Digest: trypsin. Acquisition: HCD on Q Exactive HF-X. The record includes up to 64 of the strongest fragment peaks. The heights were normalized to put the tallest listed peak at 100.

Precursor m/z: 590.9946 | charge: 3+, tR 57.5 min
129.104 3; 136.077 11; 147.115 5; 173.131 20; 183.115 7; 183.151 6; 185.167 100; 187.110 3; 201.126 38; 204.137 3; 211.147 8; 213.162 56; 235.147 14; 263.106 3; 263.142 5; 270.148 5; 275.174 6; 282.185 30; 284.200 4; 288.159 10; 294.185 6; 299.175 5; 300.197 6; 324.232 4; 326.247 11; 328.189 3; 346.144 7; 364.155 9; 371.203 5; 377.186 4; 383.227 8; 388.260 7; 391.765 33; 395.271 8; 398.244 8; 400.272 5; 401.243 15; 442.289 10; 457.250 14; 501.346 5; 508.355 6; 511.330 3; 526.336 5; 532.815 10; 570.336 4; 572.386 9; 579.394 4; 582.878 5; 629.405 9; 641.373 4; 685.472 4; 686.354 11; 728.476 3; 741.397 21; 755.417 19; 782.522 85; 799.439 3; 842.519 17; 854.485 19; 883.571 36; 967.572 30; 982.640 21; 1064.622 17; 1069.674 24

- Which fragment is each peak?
  400.272	y3 +KPR
741.397	y6 +PED
371.203	y6^2+
854.485	y7 +L
967.572	y8 +L
1064.622	y9 +P
532.815	y9^2+
213.162	b2 +VL
328.189	b3 +D
457.250	b4-H2O
185.167	a2
300.197	a3
324.232	internal PLL
346.144	internal DFT-H2O
364.155	internal DFT

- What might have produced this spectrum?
  * VLDFTMPLLPEDKPR [99%]
Probably co-isolated: ISVTPIALIAGK (2+, m/z 591.88): y1 147.115, b2 201.126, y2 204.137, y3 275.174, y4 388.260, b4 401.243, y5 501.346, y6 572.386, y7 685.472, y8 782.522, y9 883.571, y10 982.640, y11 1069.674